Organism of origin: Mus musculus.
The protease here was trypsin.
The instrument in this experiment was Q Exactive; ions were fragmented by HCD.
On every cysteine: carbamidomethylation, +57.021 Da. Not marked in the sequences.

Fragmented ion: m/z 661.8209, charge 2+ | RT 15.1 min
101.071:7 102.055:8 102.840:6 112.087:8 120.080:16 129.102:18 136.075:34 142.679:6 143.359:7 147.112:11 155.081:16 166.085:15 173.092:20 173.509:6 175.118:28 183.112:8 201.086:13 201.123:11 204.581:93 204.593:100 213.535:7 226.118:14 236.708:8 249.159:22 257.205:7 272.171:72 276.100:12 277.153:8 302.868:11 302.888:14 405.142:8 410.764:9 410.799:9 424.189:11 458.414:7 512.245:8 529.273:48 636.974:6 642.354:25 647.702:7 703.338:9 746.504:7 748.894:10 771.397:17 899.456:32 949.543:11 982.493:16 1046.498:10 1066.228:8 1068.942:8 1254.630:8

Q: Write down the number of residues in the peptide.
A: The peptide has 10 residues.

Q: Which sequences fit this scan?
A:
1. YLM(+15.99)QELPQER (prob. 99%)

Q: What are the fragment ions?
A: 101.071 (Q immonium) | 102.055 (E immonium) | 112.087 (R-NH3 immonium) | 136.075 (Y immonium) | 175.118 (y1) | 249.159 (a2) | 277.153 (b2) | 405.142 (internal M(+15.99)QE) | 424.189 (b3) | 512.245 (y4-NH3) | 529.273 (y4) | 642.354 (y5) | 771.397 (y6) | 899.456 (y7) | 982.493 (y8-CH4SO) | 1046.498 (y8)

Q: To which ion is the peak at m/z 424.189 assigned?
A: At m/z 424.189 the ion is b3, which denotes the first 3 residues (YLM), charge 1+.

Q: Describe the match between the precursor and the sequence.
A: That is an error of -4.8 ppm, since the calculated m/z is 661.8241.

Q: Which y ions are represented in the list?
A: y1, y4, y5, y6, y7 and y8.